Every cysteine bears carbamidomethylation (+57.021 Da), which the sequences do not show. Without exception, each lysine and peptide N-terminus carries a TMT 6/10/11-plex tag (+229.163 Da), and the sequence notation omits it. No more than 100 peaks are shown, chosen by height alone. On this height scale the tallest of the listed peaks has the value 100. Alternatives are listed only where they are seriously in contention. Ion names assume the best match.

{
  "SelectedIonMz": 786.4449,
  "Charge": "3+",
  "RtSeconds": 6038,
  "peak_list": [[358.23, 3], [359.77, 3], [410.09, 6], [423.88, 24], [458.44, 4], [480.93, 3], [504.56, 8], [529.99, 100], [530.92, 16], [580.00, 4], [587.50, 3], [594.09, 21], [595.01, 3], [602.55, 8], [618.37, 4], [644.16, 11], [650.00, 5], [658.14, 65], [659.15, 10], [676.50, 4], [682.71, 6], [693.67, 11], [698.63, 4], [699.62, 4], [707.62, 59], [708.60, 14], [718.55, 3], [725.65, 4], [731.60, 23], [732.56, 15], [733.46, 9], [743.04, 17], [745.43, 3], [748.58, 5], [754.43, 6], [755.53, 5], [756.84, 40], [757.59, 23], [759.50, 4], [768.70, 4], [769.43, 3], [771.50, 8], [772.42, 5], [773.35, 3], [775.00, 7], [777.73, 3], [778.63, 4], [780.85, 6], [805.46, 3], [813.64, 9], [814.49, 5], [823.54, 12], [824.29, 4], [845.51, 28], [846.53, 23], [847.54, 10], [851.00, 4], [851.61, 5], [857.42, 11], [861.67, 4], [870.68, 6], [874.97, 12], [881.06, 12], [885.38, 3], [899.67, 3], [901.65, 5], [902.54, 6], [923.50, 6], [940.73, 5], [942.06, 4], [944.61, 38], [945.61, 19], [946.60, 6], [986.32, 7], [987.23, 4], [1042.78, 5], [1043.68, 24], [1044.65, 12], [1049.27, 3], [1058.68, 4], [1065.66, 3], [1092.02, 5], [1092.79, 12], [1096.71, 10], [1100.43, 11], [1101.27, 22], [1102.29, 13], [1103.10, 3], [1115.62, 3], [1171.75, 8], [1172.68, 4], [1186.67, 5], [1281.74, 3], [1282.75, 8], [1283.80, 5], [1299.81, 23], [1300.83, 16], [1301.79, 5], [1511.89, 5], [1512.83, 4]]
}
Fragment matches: 458.44 y4 | 618.37 y5 +C | 845.51 y7 +IN | 944.61 y8 +V | 1043.68 y9 +V | 1171.75 y10 +Q | 1299.81 y11 +Q | 1511.89 y13 +PD | 587.50 b1 +K | 718.55 b2 +M | 359.77 b2^2+ | 423.88 b3^2+ +Q | 1058.68 b5 +PD | 529.99 b5^2+ | 1186.67 b6 +Q | 594.09 b6^2+ | 658.14 b7^2+ +Q | 707.62 b8^2+ +V | 813.64 b10^2+ +VI | 870.68 b11^2+ +N | 1042.78 b14^2+ +CAI | 1282.75 y11-NH3 | 756.84 y13^2+ or b9^2+ | 945.61 y8 13C | 1044.65 y9 13C | 1172.68 y10 13C | 1283.80 y11-NH3 13C | 1300.83 y11 13C
Shortlist:
1. KMQPDQQVVINCAIVR - near certain
Modifications: only the fixed ones
Formula: C96[13C]8H179N27[15N]2O28S2
Precursor mass error: +0.2 ppm
Explained intensity: 51%
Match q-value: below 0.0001
Protein: Vasodilator-stimulated phosphoprotein (VASP, P50552)
Position in protein: 53-68
Taxon: Homo sapiens
Neutral mass: 2356.313 Da

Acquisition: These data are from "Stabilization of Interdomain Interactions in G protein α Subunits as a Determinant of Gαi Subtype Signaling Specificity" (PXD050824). Species of origin: Homo sapiens. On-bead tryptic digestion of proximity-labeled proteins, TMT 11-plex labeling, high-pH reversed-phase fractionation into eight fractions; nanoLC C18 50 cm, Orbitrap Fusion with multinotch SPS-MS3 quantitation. enzyme=trypsin. Recorded with CID fragmentation (instrument: Orbitrap Fusion). Fragment m/z values are accurate only to about 0.5.